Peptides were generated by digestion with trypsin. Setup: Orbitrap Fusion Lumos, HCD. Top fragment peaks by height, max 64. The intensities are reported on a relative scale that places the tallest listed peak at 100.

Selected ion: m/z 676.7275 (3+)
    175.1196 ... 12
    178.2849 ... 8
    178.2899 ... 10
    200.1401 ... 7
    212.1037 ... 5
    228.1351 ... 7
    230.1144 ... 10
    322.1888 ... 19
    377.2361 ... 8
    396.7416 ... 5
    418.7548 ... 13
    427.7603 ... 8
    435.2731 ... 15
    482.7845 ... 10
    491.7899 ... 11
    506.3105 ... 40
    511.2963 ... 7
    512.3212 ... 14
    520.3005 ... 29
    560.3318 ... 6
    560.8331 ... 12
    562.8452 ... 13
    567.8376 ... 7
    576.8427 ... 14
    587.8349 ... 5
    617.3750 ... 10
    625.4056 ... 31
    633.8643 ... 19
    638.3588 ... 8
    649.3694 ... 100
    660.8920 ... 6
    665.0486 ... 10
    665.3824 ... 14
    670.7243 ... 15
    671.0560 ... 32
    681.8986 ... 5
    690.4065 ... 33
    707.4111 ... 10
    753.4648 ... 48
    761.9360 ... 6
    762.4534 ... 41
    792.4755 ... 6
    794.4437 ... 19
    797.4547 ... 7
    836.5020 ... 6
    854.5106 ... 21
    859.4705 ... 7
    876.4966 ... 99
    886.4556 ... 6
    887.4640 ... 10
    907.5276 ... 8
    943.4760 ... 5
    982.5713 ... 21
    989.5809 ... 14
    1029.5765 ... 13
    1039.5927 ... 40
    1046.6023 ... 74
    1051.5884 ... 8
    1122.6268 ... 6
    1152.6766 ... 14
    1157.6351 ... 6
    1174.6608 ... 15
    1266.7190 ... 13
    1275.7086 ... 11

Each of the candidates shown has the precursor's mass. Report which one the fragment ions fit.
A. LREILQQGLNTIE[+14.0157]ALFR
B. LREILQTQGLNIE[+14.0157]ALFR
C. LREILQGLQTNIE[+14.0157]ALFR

B - LREILQTQGLNIE[+14.0157]ALFR. Counting the matched b and y ions gives 17 for A, 30 for B and 20 for C.

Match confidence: 0.90
Matched peaks: 175.1196 (y1), 200.1401 (internal-LN-CO), 212.1037 (internal-QT-H2O), 228.1351 (internal-LN), 230.1144 (internal-QT), 322.1888 (y2), 377.2361 (b6++), 418.7548 (b7-H2O++), 427.7603 (b7++), 435.2731 (y3), 482.7845 (b8-H2O++), 491.7899 (b8++), 506.3105 (y4), 511.2963 (b9-H2O++), 512.3212 (b4), 520.3005 (b9++), 567.8376 (b10-H2O++), 576.8427 (b10++), 587.8349 (y10++), 625.4056 (b5), 633.8643 (b11++), 638.3588 (y11++), 649.3694 (y5), 670.7243 (precursor-H2O+++), 671.0560 (precursor-NH3+++), 681.8986 (b12-NH3++), 690.4065 (b12++), 753.4648 (b6), 761.9360 (b13++), 762.4534 (y6), 797.4547 (b14++), 836.5020 (b7-H2O), 854.5106 (b7), 859.4705 (y7-NH3), 876.4966 (y7), 982.5713 (b8), 989.5809 (y8), 1029.5765 (y9-NH3), 1039.5927 (b9), 1046.6023 (y9), 1152.6766 (b10), 1157.6351 (y10-NH3), 1174.6608 (y10), 1266.7190 (b11), 1275.7086 (y11)